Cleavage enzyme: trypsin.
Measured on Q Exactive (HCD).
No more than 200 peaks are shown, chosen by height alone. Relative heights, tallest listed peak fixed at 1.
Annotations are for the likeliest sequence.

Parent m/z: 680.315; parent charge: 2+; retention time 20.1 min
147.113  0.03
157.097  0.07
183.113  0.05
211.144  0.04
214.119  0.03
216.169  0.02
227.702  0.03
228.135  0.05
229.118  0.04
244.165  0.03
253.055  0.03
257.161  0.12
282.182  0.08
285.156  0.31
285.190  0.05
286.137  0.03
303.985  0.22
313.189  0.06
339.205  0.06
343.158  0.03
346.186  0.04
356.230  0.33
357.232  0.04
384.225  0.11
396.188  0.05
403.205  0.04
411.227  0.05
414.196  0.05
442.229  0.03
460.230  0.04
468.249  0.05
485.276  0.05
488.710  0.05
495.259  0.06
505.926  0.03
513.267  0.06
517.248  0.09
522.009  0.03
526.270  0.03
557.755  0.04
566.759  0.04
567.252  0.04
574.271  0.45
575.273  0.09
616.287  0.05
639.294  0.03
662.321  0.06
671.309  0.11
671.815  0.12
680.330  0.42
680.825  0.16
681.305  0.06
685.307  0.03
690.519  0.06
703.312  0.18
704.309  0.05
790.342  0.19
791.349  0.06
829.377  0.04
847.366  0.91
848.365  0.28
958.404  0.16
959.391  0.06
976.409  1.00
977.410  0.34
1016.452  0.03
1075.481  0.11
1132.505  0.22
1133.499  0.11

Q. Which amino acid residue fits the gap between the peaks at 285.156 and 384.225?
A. Gap of 99.069 observed, consistent with residue mass 99.068 for valine (V).

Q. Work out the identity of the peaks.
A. y4 346.19, y5 +G 403.21, y6 +G 460.23, y7 +G 517.25, y8 +G 574.27, y9 +E 703.31, y10 +S 790.34, y11 +G 847.37, y12 +E 976.41, y12(2+) 488.71, y13 +V 1075.48, y14 +G 1132.51, y14(2+) 566.76, y15(2+) +V 616.29, b3 +AGV 228.14, b4 +G 285.16, b5 +V 384.23, b6 +E 513.27, y9-H2O 685.31, y9-H2O(2+) 343.16, y12-H2O 958.40, y12-NH3 959.39, y14-H2O(2+) 557.76, b6-H2O 495.26, a4 257.16, a5 356.23, a6 485.28, precursor-H2O(2+) 671.31, internal-GV 157.10, internal-GVG 214.12, internal-VE 229.12, internal-GVGV 313.19, a5+i 357.23, y8+i 575.27, precursor-H2O(2+)+i 671.82, y9+i 704.31, y10+i 791.35, y11+i 848.37, y12+i 977.41, y14+i 1133.50

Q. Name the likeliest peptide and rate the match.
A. AGVGVEGSEGGGGGGGR
Probability correct: 99%

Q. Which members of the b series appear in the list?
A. b3, b4, b5 and b6.

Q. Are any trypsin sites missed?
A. None.

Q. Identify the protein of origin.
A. Stearoyl-CoA desaturase 5 (SCD5, Q2KIA4), residues 22 to 38.